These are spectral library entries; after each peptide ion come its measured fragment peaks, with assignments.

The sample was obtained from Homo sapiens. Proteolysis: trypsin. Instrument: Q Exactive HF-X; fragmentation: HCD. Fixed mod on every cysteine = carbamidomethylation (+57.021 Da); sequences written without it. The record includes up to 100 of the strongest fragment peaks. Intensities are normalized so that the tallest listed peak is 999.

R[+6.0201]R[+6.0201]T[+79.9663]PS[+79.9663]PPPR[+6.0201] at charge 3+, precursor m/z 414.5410
• 204.146   26
• 204.648   509 <b3-H3PO4^2>
• 210.164   22
• 210.184   19
• 213.653   18
• 221.006   452
• 221.030   24
• 236.653   128 <y4^2>
• 239.177   15
• 239.638   102
• 240.166   17
• 244.632   14 <b3-H2O^2>
• 247.190   12
• 253.136   27
• 253.173   84 <b4-H3PO4^2>
• 253.636   410 <b3^2>
• 253.667   14
• 261.168   21 <y2-NH3>
• 262.181   16
• 264.216   49
• 265.059   46 <int. PS[+79.9663]>
• 265.201   21
• 273.687   17
• 278.193   79 <y2>
• 278.679   14
• 279.172   33
• 281.241   12
• 282.225   24
• 287.183   30
• 287.685   515
• 296.189   28
• 296.690   253
• 300.342   14
• 302.161   15 <b4^2>
• 308.224   53 <b2-NH3>
• 310.179   18
• 313.702   35
• 314.209   24
• 319.691   32 <y6-H3PO4^2>
• 322.675   21
• 327.668   35
• 328.162   24
• 328.698   20
• 329.205   18
• 331.681   12
• 334.548   28
• 336.172   64
• 336.209   25
• 336.626   22
• 336.636   14
• 336.673   762 <b5-H3PO4^2>
• 336.720   22
• 336.973   19
• 340.885   19
• 343.216   49
• 343.547   95
• 345.679   41
• 347.251   14
• 348.888   21
• 349.223   375
• 354.893   53
• 355.226   482
• 357.235   21 <y3-H2O>
• 358.220   56 <y3-NH3>
• 361.233   56
• 363.204   14
• 365.263   20
• 368.679   49 <y6^2>
• 375.245   205 <y3>
• 375.878   29
• 376.208   37
• 376.255   15
• 381.548   46
• 381.882   365 <precursor-H3PO4^3>
• 385.197   23 <b6-H3PO4^2>
• 387.550   34
• 387.885   160
• 390.277   18
• 391.261   48
• 407.287   29
• 408.288   268 <b3-H3PO4>
• 409.286   22
• 411.266   15
• 442.271   23
• 454.290   28 <y4-H2O>
• 455.271   55 <y4-NH3>
• 471.296   37
• 472.298   999 <y4>
• 493.311   19
• 502.311   22
• 506.265   23 <b3>
• 541.321   45 <y5-H3PO4>
• 542.316   19
• 551.307   38
• 569.315   215
• 574.362   20
• 638.373   218 <y6-H3PO4>
• 656.385   29
• 672.340   26 <b5-H3PO4>
• 736.363   13
Posterior probability: 0.99

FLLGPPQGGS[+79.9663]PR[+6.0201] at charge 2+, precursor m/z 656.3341
• 200.185   24
• 210.972   19
• 226.119   23 <int. PQ>
• 227.176   65 <int. LL>
• 233.133   256
• 233.165   954 <a2>
• 261.127   148
• 261.160   823 <b2>
• 264.135   46
• 268.167   24 <int. LGP>
• 273.160   34
• 277.189   41
• 278.193   999 <y2>
• 282.181   27
• 284.198   28 <int. LLG>
• 288.203   39
• 296.165   24
• 300.344   26
• 310.213   45
• 318.183   81
• 323.171   33 <int. PPQ>
• 329.221   25
• 343.688   49 <y7-H3PO4^2>
• 356.236   22 <b3-H2O>
• 374.206   124
• 380.123   50
• 380.192   38 <int. GPPQ>
• 387.241   31
• 392.215   339 <y8-H3PO4^2>
• 392.667   92
• 392.728   78
• 393.178   36
• 394.728   90
• 401.222   41
• 403.271   27 <a4>
• 404.234   25 <y4-H3PO4>
• 409.246   20
• 420.727   37 <y9-H3PO4^2>
• 431.268   34 <b4>
• 436.244   19
• 437.216   20 <int. PPQGG>
• 440.703   20
• 441.203   753 <y8^2>
• 441.273   27
• 461.258   83 <y5-H3PO4>
• 469.713   97 <y9^2>
• 477.269   31 <y10-H3PO4^2>
• 484.772   27
• 495.272   39
• 506.236   246
• 514.299   116
• 526.260   69 <y10^2>
• 542.766   120
• 559.229   114 <y5>
• 560.244   22
• 563.263   21
• 583.321   37
• 589.315   34 <y6-H3PO4>
• 598.299   24
• 604.216   20 <int. PPQGGS[+79.9663]>
• 606.805   46
• 607.318   33
• 617.310   18
• 639.337   19
• 670.269   73 <y6-NH3>
• 671.283   18
• 682.394   75
• 686.369   308 <y7-H3PO4>
• 686.494   22
• 687.387   55
• 704.388   36
• 705.409   166
• 753.431   75 <b7>
• 765.416   28
• 782.422   22
• 783.425   455 <y8-H3PO4>
• 784.333   411 <y7>
• 788.452   63
• 801.434   70
• 822.446   55
• 823.432   31
• 839.442   32
• 840.449   994 <y9-H3PO4>
• 858.453   105
• 863.408   38
• 868.428   22
• 881.401   296 <y8>
• 920.419   52 <y9-H2O>
• 938.425   504 <y9>
• 953.534   501 <y10-H3PO4>
• 968.540   26
• 971.545   68
• 986.557   25
• 987.500   22
• 1050.484   19
• 1051.508   254 <y10>
• 1066.615   26 <y11-H3PO4>
• 1067.648   19
• 1076.599   23
• 1084.521   44
Posterior probability: 0.99